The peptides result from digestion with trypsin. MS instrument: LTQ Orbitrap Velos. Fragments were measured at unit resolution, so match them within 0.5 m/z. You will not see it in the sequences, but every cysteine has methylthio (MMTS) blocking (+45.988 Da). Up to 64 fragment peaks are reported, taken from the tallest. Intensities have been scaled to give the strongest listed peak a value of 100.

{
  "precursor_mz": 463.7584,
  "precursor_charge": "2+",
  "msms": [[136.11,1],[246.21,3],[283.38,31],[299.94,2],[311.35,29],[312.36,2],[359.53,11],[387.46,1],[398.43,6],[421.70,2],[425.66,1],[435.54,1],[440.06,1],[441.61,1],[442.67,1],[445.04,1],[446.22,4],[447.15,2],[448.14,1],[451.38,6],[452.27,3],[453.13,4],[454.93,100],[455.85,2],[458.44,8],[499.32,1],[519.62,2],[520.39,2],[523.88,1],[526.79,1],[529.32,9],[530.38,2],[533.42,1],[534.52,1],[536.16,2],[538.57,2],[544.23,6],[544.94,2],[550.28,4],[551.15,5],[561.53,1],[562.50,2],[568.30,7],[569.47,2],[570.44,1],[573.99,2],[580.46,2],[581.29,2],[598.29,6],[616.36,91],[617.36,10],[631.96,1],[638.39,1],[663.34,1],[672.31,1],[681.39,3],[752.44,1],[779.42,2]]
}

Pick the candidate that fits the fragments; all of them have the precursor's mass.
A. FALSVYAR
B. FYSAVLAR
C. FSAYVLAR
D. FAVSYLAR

B - FYSAVLAR. Matches among the b and y ions: 4 for A, 11 for B, 8 for C and 6 for D.

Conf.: 99%
Identified fragments: 246.21 (y2), 283.38 (a2), 311.35 (b2), 359.53 (y3), 398.43 (b3), 451.38 (b4-H2O), 454.93 (precursor-H2O(2+)), 458.44 (y4), 529.32 (y5), 530.38 (y5 13C), 550.28 (b5-H2O), 568.30 (b5), 569.47 (b5 13C), 598.29 (y6-H2O), 616.36 (y6), 617.36 (y6 13C), 681.39 (b6)